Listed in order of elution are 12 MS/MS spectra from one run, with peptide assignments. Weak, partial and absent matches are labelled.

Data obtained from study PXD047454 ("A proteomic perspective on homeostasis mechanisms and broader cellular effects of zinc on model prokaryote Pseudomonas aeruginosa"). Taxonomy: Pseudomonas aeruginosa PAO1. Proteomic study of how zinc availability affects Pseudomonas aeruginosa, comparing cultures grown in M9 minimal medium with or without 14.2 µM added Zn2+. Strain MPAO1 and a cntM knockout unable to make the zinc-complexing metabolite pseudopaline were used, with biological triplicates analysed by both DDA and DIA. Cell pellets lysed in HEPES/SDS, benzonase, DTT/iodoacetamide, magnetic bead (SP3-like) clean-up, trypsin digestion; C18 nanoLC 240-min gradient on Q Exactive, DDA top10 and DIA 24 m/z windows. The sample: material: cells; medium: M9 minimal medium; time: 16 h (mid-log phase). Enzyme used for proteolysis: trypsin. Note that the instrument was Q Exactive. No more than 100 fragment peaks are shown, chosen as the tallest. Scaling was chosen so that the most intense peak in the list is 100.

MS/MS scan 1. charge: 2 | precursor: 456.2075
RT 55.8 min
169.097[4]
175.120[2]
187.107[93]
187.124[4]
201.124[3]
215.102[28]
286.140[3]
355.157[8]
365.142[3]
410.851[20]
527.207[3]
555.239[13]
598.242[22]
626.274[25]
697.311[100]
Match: DVAAAEASGV and a sodium ion in place of a proton (+21.982 Da), position not fixed by the fragments
Probability: 0.40
Neutral mass: 910.400 Da
Peak labels: y6 (555.239), y7 +A (626.274), y8 +A (697.311), b2 +DV (215.102), b3 +A (286.140), a2 (187.107), internal AAAE[Cation:Na] (365.142)

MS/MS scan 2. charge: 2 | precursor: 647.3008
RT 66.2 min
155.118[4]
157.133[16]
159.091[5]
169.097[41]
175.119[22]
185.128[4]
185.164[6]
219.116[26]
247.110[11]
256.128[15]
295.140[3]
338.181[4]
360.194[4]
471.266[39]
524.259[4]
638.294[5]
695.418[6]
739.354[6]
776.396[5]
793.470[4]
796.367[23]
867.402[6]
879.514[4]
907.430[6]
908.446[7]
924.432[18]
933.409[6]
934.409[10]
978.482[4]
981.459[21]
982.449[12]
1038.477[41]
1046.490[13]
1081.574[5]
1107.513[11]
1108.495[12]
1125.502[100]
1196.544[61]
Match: PASGGGAGSQWYR
Probability: 0.90
Formula: C56H80N18O18
Calculated monoisotopic mass: 1292.5898 Da
Neutral mass: 1292.587 Da
Peak labels: y1 +R (175.119), y2 +Y (338.181), y3 +W (524.259), y5 +SQ (739.354), y6 +G (796.367), y7 +A (867.402), y8 +G (924.432), y9 +G (981.459), y10 +G (1038.477), y11 +S (1125.502), y12 +A (1196.544), b2 +PA (169.097), b3 +S (256.128), y11-H2O (1107.513), y11-NH3 (1108.495), b4-H2O (295.140), parent-H2O^2 (638.294), immonium W (159.091)

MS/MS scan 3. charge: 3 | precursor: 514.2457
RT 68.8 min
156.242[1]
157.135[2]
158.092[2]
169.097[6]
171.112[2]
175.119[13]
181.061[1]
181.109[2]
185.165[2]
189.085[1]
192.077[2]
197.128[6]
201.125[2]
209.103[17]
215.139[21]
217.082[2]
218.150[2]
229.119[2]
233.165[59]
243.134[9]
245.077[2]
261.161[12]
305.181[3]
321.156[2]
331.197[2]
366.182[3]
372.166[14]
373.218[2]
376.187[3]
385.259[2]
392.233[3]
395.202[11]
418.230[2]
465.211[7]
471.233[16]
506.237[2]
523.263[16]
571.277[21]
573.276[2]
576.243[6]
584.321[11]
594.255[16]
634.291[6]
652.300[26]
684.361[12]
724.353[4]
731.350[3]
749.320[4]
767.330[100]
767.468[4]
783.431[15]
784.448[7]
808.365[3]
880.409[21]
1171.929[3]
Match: AHYVLM[Oxidation]NVEC[Carbamidomethyl]SAK picked at isotope +3
Probability: 0.99
Formula: C65H104N18O21S2
Calculated monoisotopic mass: 1536.7065 Da
Neutral mass: 1539.715 Da (M+3 peak)
Peak labels: y2 +AK (218.150), y3 +S (305.181), y4 +C[Carbamidomethyl] (465.211), y5 +E (594.255), b2 +AH (209.103), b3 +Y (372.166), b4 +V (471.233), b5 +L (584.321), b6 +M[Oxidation] (731.350), b6^2 (366.182), y2-NH3 (201.125), y5-H2O (576.243), a2 (181.109)

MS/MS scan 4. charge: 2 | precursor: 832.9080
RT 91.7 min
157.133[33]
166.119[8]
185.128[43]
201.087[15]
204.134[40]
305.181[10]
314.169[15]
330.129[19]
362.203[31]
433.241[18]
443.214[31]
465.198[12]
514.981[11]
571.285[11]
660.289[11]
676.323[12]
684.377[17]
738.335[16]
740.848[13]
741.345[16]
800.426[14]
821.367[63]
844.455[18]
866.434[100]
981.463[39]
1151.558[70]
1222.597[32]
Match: LAEEAGIDPNSIAGTGK, carrying a sodium ion in place of a proton (+21.982 Da) at an undetermined site
Probability: 0.90
Neutral mass: 1663.801 Da
Peak labels: y2 +GK (204.134), y3 +T (305.181), y4 +G (362.203), y5 +A (433.241), y9 (844.455), y10 +D[Cation:Na] (981.463), y12 +GI (1151.558), y13 +A (1222.597), y14^2 +E (676.323), y15^2 +E (740.848), b2 +LA (185.128), b3 +E (314.169), b4 +E (443.214), b8 (821.367), a2 (157.133), internal AE (201.087), internal AEE (330.129), y15^2 13C (741.345)

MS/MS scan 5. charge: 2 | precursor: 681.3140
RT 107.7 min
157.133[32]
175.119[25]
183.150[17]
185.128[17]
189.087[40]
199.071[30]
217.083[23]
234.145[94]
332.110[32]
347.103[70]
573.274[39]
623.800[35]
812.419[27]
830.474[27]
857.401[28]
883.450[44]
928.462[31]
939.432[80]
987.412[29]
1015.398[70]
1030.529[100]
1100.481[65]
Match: DTDFAAETAALSK plus a sodium ion in place of a proton (+21.982 Da), site not determined
Probability: 0.90
Neutral mass: 1360.613 Da
Peak labels: y2 +SK (234.145), y8 (812.419), y9 +A (883.450), y10 +F (1030.529), y11^2 +D (573.274), y12^2 +T (623.800), b2 +DT (217.083), b3 +D (332.110), b10 (1015.398), b2-H2O (199.071), a2 (189.087), internal AL-CO (157.133), internal AL (185.128)

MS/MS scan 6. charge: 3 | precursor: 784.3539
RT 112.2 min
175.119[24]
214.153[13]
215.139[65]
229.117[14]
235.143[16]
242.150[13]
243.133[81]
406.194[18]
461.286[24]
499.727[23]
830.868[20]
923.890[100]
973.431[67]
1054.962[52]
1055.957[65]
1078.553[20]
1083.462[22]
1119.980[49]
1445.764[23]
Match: LEYVGEAAANLDGGYDDDKTGR with a sodium ion in place of a proton (+21.982 Da) (unlocalised)
Probability: 0.40
Neutral mass: 2350.040 Da
Peak labels: y1 +R (175.119), y4 +KTG (461.286), y10 (1083.462), y16^2 (830.868), y18^2 +GE (923.890), y19^2 +V (973.431), y20^2 +Y (1054.962), b2 +LE (243.133), b3 +Y (406.194), a2 (215.139)

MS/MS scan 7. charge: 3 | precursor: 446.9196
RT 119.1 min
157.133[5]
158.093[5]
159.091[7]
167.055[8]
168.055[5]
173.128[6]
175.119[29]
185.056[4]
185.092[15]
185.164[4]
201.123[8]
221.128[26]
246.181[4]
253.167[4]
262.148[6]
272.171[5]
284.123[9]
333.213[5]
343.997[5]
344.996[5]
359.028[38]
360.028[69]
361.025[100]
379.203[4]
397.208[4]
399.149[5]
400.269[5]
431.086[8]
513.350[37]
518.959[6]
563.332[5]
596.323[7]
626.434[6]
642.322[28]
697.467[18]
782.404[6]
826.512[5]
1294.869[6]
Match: DPADIEAIIRPK picked at isotope +1
Probability: 0.99
Formula: C59H100N16O19
Calculated monoisotopic mass: 1336.7351 Da
Neutral mass: 1337.737 Da (M+1 peak)
Peak labels: y3 +RPK (400.269), y4 +I (513.350), y5 +I (626.434), y6 +A (697.467), y7 +E (826.512), y10^2 +ADI (563.332), b3 +DPA (284.123), b4 +D (399.149), b11^2 (596.323), a2 (185.092), internal PADI (397.208)

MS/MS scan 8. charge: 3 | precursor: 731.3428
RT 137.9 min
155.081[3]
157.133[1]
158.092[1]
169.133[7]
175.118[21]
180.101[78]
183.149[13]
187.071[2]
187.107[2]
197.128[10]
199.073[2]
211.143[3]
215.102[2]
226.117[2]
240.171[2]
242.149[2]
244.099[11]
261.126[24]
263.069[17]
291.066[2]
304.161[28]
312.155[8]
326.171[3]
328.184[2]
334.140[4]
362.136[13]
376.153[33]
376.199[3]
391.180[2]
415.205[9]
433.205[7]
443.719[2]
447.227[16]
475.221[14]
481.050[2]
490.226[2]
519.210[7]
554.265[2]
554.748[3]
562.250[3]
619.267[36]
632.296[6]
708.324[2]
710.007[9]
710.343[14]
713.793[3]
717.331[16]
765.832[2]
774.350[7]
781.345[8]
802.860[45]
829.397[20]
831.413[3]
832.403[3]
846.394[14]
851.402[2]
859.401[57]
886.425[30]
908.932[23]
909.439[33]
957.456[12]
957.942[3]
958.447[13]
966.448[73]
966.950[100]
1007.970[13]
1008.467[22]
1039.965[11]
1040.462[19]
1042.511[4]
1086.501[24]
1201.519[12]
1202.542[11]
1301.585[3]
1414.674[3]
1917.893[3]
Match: IM[Oxidation]DVLGNPIDEAGPIGEEER with a sodium ion in place of a proton (+21.982 Da) (unlocalised)
Probability: 0.90
Neutral mass: 2191.007 Da
Peak labels: y1 +R (175.118), y2 +E (304.161), y3 +E (433.205), y4 +E (562.250), y5 +G (619.267), y7 +PI (829.397), y7^2 (415.205), y8 +G (886.425), y8^2 (443.719), y9 +A (957.456), y10 +E (1086.501), y13^2 +PID[Cation:Na] (717.331), y14^2 +N (774.350), y15^2 +G (802.860), y16^2 +L (859.401), y17^2 +V (908.932), y18^2 +D (966.448), y19^2 +M[Oxidation] (1039.965), b2 +IM[Oxidation] (261.126), b3 +D (376.153), b4 +V (475.221), y1-NH3 (158.092), y13-H2O^2 (708.324), y14-NH3^2 (765.832), y18-NH3^2 (957.942), y19-CH4SO^2 (1007.970), b2-CH4SO (197.128), b3-CH4SO (312.155), b10-CH4SO (1042.511), a4 (447.227), parent-CH4SO^3 (710.007), internal GP (155.081), internal PI-CO (183.149), internal GE (187.071), internal DV-CO (187.107), internal PI (211.143), internal DV (215.102), internal AGP (226.117), internal M[Oxidation]D (263.069), internal DVL (328.184), internal M[Oxidation]DV (362.136), parent-CH4SO^3 13C (710.343), y17^2 13C (909.439), y18^2 13C (966.950), y19-CH4SO^2 13C (1008.467), y19^2 13C (1040.462)

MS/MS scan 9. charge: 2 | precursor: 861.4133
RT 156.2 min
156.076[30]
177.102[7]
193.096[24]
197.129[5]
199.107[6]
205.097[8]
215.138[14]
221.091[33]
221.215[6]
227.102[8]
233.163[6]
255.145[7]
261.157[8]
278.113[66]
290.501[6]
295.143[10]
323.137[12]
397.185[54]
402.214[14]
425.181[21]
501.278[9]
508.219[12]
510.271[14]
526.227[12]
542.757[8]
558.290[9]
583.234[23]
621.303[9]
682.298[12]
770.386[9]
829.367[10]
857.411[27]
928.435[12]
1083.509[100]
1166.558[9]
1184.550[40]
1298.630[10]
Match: GYGFITPESGPDVFVH
Probability: 0.99
Formula: C81H112N18O24
Calculated monoisotopic mass: 1720.8097 Da
Neutral mass: 1720.812 Da
Peak labels: y1 +H (156.076), y2 +V (255.145), y3 +F (402.214), y4 +V (501.278), y7 +GPD (770.386), y8 +S (857.411), y10 +PE (1083.509), y11 +T (1184.550), b2 +GY (221.091), b3 +G (278.113), b4 +F (425.181), y11-H2O (1166.558), b6-H2O (621.303), a2 (193.096), a4 (397.185), internal GF-CO (177.102), internal IT-H2O (197.129), internal TP (199.107), internal GF (205.097), internal IT (215.138), internal PE (227.102), internal FI-CO (233.163), internal FI (261.157), internal PDVFV (558.290), internal PESGPD (583.234)

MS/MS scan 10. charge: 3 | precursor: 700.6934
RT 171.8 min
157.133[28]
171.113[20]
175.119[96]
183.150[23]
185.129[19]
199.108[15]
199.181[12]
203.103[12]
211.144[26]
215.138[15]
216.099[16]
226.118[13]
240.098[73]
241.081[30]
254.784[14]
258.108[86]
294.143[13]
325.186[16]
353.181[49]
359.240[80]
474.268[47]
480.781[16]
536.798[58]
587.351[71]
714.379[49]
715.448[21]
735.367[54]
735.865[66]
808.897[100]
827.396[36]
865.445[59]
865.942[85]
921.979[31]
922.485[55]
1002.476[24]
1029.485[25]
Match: EQIIFPEIDYDKIDALR plus a sodium ion in place of a proton (+21.982 Da), site not determined
Probability: 0.90
Neutral mass: 2099.058 Da
Peak labels: y1 +R (175.119), y3 +AL (359.240), y4 +D (474.268), y5 +I (587.351), y6 +K (715.448), y12^2 (735.367), y13^2 +F (808.897), y14^2 +I (865.445), y15^2 +I (921.979), b2 +EQ (258.108), b2-H2O (240.098), b2-NH3 (241.081), b3-H2O (353.181), internal AL-CO (157.133), internal AL (185.129), y12^2 13C (735.865), y14^2 13C (865.942), y15^2 13C (922.485)

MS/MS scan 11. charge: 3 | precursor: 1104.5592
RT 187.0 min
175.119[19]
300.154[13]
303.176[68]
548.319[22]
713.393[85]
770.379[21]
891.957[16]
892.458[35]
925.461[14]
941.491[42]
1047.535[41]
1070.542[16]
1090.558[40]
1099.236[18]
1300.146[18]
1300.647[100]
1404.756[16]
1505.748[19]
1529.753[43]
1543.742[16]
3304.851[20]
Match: TAPLHLDSLFPSLDAIPEQYRPDAPIEQR + a sodium ion in place of a proton (+21.982 Da) (site open)
Probability: 0.40
Neutral mass: 3310.656 Da
Peak labels: y1 +R (175.119), y2 +Q (303.176), y6 (713.393), y8 +PD (925.461), y15^2 (891.957), b7 (770.379), b14 (1529.753), b23^2 (1300.146), internal LDA (300.154)

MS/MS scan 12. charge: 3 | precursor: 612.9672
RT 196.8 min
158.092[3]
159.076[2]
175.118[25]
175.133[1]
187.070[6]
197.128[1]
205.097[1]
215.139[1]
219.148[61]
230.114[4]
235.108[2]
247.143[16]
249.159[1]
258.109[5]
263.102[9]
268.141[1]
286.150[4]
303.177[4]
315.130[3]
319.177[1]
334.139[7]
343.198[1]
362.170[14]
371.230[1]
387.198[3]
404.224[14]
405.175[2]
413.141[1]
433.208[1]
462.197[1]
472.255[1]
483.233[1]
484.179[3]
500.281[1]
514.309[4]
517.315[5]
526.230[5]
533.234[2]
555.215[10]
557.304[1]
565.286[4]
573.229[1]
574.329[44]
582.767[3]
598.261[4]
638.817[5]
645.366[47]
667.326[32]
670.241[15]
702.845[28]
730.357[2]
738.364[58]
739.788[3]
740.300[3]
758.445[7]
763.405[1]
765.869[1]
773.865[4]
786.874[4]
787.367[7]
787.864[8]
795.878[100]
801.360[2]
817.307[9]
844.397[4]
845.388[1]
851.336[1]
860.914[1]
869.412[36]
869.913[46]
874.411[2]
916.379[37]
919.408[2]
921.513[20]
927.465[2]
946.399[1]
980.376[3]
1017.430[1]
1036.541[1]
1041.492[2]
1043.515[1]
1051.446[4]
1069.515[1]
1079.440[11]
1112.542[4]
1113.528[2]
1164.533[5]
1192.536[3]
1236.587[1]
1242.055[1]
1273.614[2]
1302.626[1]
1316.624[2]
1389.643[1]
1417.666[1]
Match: no reliable match
Neutral mass: 1835.880 Da